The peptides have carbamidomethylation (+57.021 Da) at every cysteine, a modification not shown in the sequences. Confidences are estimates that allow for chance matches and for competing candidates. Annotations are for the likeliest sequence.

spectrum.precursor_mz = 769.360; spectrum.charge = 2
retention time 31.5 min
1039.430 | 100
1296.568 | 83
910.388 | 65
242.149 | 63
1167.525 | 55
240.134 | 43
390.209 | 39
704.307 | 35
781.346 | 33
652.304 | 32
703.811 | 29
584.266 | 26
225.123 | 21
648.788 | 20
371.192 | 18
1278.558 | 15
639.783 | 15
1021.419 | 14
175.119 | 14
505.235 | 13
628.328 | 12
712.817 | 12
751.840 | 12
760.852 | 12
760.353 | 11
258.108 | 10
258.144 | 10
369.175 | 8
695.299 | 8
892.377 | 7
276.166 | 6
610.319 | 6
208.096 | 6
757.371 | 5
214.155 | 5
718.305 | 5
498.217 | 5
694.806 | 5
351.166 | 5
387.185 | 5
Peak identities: 175.12 (y1 +R), 276.17 (y2 +T), 390.21 (y3 +N), 505.24 (y4 +D), 652.30 (y5 +F), 781.35 (y6 +E), 910.39 (y7 +E), 1039.43 (y8 +E), 1167.53 (y9 +K), 584.27 (y9²⁺), 1296.57 (y10 +E), 648.79 (y10²⁺), 712.82 (y11²⁺ +Q), 242.15 (b2 +LQ), 371.19 (b3 +E), 628.33 (b5 +KE), 757.37 (b6 +E), 892.38 (y7-H2O), 1021.42 (y8-H2O), 1278.56 (y10-H2O), 639.78 (y10-H2O²⁺), 703.81 (y11-H2O²⁺), 704.31 (y11-NH3²⁺), 225.12 (b2-NH3), 610.32 (b5-H2O), 214.16 (a2), 760.35 (parent-H2O²⁺), 760.85 (parent-NH3²⁺), 240.13 (internal EK-H2O), 258.11 (internal QE), 258.14 (internal EK), 369.18 (internal EKE-H2O), 387.19 (internal EKE)
Likeliest peptide: LQEKEEEFDNTR
ID confidence: 0.99
Chemical formula: C64H100N18O26
Calculated monoisotopic mass: 1536.7056 Da
Share of listed intensity explained: 95%
Bonds covered: 11 of 11
Neutral mass: 1536.705 Da
Order not fixed by the main ion series: none

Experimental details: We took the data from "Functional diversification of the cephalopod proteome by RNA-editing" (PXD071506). Organisms in this study: Homo sapiens and Doryteuthis pealeii. Digestion protease: trypsin. MS instrument: Orbitrap Exploris 480 | fragmentation: HCD.